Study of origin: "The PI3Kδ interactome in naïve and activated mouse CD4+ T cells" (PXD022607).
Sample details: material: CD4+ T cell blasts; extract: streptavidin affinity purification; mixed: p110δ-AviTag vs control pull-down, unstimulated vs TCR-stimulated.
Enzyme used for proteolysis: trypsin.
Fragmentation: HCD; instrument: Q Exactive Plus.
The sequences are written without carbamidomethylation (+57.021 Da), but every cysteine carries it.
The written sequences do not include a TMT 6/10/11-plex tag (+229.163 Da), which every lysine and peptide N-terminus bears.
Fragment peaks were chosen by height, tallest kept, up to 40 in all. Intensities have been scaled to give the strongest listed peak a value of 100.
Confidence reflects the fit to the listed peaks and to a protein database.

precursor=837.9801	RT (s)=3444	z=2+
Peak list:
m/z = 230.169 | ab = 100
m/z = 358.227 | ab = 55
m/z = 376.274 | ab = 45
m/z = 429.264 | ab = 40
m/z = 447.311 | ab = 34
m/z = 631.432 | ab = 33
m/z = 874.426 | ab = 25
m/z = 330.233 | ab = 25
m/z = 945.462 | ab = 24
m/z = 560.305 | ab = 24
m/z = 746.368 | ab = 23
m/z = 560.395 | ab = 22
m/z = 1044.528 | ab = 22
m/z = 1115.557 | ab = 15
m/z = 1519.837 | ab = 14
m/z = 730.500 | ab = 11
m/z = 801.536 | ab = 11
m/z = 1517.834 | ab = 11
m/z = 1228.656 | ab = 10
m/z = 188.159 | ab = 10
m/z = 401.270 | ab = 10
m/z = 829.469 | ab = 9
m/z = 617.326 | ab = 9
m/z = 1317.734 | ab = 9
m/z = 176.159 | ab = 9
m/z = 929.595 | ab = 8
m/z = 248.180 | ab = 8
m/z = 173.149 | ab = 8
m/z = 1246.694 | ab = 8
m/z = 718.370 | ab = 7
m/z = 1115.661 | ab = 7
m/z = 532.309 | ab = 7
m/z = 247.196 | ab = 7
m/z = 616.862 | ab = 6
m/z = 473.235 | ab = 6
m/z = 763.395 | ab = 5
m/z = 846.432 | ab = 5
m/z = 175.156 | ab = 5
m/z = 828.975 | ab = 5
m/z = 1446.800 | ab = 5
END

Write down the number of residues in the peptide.
The peptide has 12 residues.

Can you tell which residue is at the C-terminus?
Lysine [K].

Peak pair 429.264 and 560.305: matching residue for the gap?
The spacing comes out at 131.041. That corresponds to methionine (M), residue mass 131.040.

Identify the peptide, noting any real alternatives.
{"QAMGEQAVALAK": "firm"}

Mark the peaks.
cleaved tag 230.169, a1 330.233, b1 358.227, y1 376.274, y6^2 401.270, b2 429.264, y2 447.311, a3 532.309, b3 560.305, y3 560.395, b4 617.326, y4 631.432, a5 718.370, y5 730.500, b5 746.368, y6 801.536, parent-H2O^2 828.975, parent-NH3^2 829.469, a6 846.432, b6 874.426, y7 929.595, b7 945.462, b8 1044.528, y9 1115.661, b10 1228.656, y10 1246.694, y11 1317.734

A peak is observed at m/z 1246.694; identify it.
The annotation at m/z 1246.694 is y10, which stands for the last 10 residues (MGEQAVALAK), charge 1+.

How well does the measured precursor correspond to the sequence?
The calculated m/z equals 837.9843; accordingly, the error equals -5.0 ppm.